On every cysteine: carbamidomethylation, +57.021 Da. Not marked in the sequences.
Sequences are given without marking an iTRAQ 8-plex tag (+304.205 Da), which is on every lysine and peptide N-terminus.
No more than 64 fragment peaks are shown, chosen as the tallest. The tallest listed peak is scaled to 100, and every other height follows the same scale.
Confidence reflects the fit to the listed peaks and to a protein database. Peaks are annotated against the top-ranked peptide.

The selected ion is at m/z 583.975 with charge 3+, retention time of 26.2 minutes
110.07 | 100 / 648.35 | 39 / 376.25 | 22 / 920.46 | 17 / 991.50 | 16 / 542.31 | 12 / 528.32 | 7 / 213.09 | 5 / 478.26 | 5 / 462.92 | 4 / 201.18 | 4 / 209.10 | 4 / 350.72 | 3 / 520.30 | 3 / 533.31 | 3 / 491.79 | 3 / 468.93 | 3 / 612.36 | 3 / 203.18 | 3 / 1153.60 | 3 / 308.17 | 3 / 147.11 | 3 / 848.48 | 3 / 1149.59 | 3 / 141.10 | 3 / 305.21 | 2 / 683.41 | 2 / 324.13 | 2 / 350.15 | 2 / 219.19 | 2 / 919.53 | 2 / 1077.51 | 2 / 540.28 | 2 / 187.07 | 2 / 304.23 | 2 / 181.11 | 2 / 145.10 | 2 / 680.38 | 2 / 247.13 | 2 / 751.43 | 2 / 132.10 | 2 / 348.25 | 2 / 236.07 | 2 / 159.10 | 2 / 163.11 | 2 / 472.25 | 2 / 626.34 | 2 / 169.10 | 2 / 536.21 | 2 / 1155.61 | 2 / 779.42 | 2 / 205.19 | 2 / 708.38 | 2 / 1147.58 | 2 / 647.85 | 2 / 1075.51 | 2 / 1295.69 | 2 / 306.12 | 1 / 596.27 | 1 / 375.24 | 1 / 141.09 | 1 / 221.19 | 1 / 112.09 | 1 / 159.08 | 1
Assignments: 132.10: y_1 +L | 247.13: y_2 +D | 376.25: b_1 +A | 350.72: b_4++ +PAR | 491.79: b_8++ | 542.31: b_9++ +T | 1295.69: b_11 +PD | 648.35: b_11++ | 683.41: b_4-NH3 | 533.31: b_9-H2O++ | 708.38: b_12-NH3++ | 348.25: a_1 | 141.10: int(PA-CO) | 159.08: int(GT) | 169.10: int(PA) | 181.11: int(HA-CO) | 187.07: int(AD) | 209.10: int(HA) | 213.09: int(PD) | 324.13: int(DHA) | 350.15: int(PDH) | 536.21: int(PDHAD) | 110.07: imm(H) | 112.09: imm(R-NH3)
Sequence: APARPAGGTPDHADL - 0.98
Modifications: only the fixed ones; Molecular formula: C68[13C]7H120N23[15N]O24; Calculated monoisotopic mass: 1748.9113 Da; Intensity explained: 64%; Bonds covered: 7 of 14; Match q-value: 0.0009

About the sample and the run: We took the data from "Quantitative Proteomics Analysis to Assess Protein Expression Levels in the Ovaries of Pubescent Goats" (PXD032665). Species of origin: Capra hircus. Sample conditions: strain: Anhui white goat; material: ovary; itraq mix: prepubertal and pubertal ovaries. The proteins had been digested by trypsin. MS used: Q Exactive HF.